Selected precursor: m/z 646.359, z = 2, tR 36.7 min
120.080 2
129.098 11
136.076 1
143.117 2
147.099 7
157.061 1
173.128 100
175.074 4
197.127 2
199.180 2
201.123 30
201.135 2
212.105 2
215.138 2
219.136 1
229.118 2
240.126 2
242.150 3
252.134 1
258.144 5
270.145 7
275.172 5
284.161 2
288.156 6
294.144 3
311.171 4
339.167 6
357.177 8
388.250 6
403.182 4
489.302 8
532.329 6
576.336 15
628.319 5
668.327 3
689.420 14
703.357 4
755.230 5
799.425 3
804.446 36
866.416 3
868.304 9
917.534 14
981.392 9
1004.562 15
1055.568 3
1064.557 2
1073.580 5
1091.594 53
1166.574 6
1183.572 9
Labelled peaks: 275.172 -> y2+ +QK, 489.302 -> y4+ +TL, 576.336 -> y5+ +S, 689.420 -> y6+ +L, 804.446 -> y7+ +D, 917.534 -> y8+ +I, 1004.562 -> y9+ +S, 1091.594 -> y10+ +S, 201.123 -> b2+ +SI, 288.156 -> b3+ +S, 258.144 -> y2-NH3+, 1073.580 -> y10-H2O+, 270.145 -> b3-H2O+, 357.177 -> b4-H2O+, 173.128 -> a2+, 197.127 -> internal TL-H2O, 215.138 -> internal TL, 229.118 -> internal ID, 242.150 -> internal LQ, 403.182 -> internal SSID
Putative peptide: SISSIDLSTLQK, 99%
PTMs: none; Chemical formula: C55H98N14O21; Theoretical neutral mass: 1290.7031 Da; Share of listed intensity explained: 73%; Cleavages seen: 8 of 11; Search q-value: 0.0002; Termini: one end was not made by the enzyme; Order not shown by the fragments: S1-I2, T9-L10, Q11-K12

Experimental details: Proteins were digested with trypsin.